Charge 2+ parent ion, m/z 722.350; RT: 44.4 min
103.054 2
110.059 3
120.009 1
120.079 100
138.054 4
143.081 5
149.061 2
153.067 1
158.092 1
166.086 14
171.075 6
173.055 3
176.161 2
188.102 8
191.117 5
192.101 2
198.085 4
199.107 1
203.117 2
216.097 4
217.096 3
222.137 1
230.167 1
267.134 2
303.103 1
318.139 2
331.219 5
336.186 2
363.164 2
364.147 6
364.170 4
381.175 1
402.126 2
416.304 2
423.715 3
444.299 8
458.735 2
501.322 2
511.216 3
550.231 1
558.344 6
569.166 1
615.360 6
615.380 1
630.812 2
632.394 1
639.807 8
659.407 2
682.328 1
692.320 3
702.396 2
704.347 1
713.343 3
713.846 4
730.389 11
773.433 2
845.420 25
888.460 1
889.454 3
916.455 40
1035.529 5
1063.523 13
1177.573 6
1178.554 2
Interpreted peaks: y1 +F 166.086, y2 +T 267.134, y3 +N 381.175, b1 +[+229.1629]-T 331.219, b2 +I 444.299, b3 +G 501.322, b4 +G 558.344, b5 +G 615.360, b6 +D 730.389, b7 +D 845.420, b8 +A 916.455, b9 +F 1063.523, b10 +N 1177.573, y3-18 363.164, y3-17 364.147, y4-17 511.216, a2 416.304, a6 702.396, a8 888.460, a9 1035.529, precursor-18^2 713.343, precursor-17^2 713.846, internal-GD 173.055, internal-NT-28 188.102, internal-NT-18 198.085, internal-NT 216.097, imm(F) 120.079
Best candidate: [+229.1629]-TIGGGDDAFNTF
Certainty: 99%
Mods: a TMT 6/10/11-plex tag on the N-terminus
Chemical formula: C61[13C]4H95N14[15N]O22
Monoisotopic mass: 1442.6881 Da
Explained intensity: 77%
Backbone bonds with an ion: 11 of 11
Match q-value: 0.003
Precursor neutral mass: 1442.685 Da
Order not shown by the fragments: none

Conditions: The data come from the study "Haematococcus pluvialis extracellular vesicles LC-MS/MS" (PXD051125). The study profiles the proteins of extracellular vesicles isolated from the culture medium of the microalga Haematococcus pluvialis at three growth stages (green vegetative motile, green nonmotile, red nonmotile cyst), grown under high light and sodium acetate stress. Two biological replicates per stage were TMT-labelled, pooled, and fractionated by HPLC before LC-MS/MS. Recorded for this sample: organism: Haematococcus pluvialis; material: extracellular vesicles from culture medium; treatment: high light (350 µmol/m2/s) and sodium acetate (45 mM) stress; extract: exosome protein extraction kit, tryptic peptides; method: TMT labelling, HPLC fractionation, LC-MS/MS. Cleaved with trypsin.